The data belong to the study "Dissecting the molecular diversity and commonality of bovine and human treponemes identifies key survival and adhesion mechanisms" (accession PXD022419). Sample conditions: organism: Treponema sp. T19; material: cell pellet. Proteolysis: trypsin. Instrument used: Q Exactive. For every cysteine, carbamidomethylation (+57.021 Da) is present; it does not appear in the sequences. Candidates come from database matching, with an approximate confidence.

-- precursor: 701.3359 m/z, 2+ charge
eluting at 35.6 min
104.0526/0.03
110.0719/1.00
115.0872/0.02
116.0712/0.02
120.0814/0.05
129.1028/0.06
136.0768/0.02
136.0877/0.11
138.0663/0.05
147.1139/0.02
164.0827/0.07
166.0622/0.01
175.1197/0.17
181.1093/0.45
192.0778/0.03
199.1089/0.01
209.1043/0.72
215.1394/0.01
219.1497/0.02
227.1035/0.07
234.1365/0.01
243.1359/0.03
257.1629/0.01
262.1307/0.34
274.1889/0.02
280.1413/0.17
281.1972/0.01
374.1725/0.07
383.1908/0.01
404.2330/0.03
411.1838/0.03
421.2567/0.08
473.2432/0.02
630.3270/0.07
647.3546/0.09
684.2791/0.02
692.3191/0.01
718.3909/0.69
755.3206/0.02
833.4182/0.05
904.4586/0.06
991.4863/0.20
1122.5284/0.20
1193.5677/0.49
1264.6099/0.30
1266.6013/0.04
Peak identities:
104.0526	imm M
110.0719	imm H
120.0814	imm F
175.1197	y1
181.1093	a2
199.1089	int PE-CO
209.1043	b2
227.1035	int PE
257.1629	y2-NH3
262.1307	b3-H2O
274.1889	y2
280.1413	b3
374.1725	int PEF
383.1908	a4
404.2330	y3-NH3
411.1838	b4
421.2567	y3
473.2432	int PEFV
630.3270	y5-NH3
647.3546	y5
684.2791	b7
718.3909	y6
755.3206	b8
833.4182	y7
904.4586	y8
991.4863	y9
1122.5284	y10
1193.5677	y11
1264.6099	y12
Candidate sequences: {"HAAMSADAPEFVR": "high"}
Modifications: none; Chemical formula: C60H92N18O19S; Precursor error: +4.7 ppm; Explained intensity: 91%; Bonds covered: 11 of 12; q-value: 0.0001; Protein match: Pyruvate:ferredoxin (Flavodoxin) oxidoreductase (HMPREF9195_00206, A0AA87NRN2); Measured neutral mass: 1400.657 Da; Order not fixed by the main ion series: P9-E10